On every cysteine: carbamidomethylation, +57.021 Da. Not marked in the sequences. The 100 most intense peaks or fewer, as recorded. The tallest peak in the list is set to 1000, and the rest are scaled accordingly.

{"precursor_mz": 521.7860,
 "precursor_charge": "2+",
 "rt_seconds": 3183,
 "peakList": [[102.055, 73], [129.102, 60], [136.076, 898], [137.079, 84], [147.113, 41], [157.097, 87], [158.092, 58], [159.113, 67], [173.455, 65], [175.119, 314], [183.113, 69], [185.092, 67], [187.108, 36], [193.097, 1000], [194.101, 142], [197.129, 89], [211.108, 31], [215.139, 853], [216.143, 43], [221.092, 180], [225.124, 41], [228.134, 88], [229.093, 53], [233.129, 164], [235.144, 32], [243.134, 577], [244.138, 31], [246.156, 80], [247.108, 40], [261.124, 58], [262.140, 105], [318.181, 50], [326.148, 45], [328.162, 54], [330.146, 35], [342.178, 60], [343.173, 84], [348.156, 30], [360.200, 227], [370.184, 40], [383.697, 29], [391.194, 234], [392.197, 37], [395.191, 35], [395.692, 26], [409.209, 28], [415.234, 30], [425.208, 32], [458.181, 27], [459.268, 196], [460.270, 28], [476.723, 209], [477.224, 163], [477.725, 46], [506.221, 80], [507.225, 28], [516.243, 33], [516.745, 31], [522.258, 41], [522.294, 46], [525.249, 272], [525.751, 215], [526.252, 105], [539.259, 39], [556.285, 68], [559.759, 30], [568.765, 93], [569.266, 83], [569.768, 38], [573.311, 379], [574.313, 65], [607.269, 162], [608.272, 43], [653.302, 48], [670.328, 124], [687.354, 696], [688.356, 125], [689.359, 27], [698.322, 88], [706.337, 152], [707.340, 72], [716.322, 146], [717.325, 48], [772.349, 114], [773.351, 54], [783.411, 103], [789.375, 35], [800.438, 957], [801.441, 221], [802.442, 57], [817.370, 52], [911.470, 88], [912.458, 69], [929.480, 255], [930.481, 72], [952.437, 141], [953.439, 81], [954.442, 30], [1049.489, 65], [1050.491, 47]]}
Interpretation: LELNNVNAR (99%)
Monoisotopic mass: 1041.5567 Da
Precursor mass error: +0.7 ppm
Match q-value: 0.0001
Organism: Fusobacterium nucleatum
Stretches of unproven order: none
Identified fragments: y1+ (175.119), y2+ (246.156), y3+ (360.200), y4+ (459.268), y5+ (573.311), y6+ (687.354), y7+ (800.438), y8+ (929.480), b2+ (243.134), y1-NH3+ (158.092), y3-NH3+ (343.173), y5-NH3+ (556.285), y6-NH3+ (670.328), y7-NH3+ (783.411), y8-H2O+ (911.470), y8-NH3+ (912.458), b2-H2O+ (225.124), a2+ (215.139), internal-LN (228.134), internal-NN (229.093), internal-NNV (328.162), internal-LNN (342.178), imm(E) (102.055), a2+ isotope (216.143), b2+ isotope (244.138), y4+ isotope (460.270), y5+ isotope (574.313), y6+ isotope (688.356), y6+ 2nd isotope (689.359), y7+ isotope (801.441), y7+ 2nd isotope (802.442), y8+ isotope (930.481)

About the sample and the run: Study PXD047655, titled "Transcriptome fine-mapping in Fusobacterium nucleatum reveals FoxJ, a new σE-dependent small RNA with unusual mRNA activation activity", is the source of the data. The sample comes from Fusobacterium nucleatum subsp. nucleatum ATCC 23726. Sample details: strain: ATCC 23726; material: cells; genome: NZ_CP028109.1. Proteins were proteolysed with trypsin. Recorded with HCD fragmentation (instrument: Orbitrap Fusion).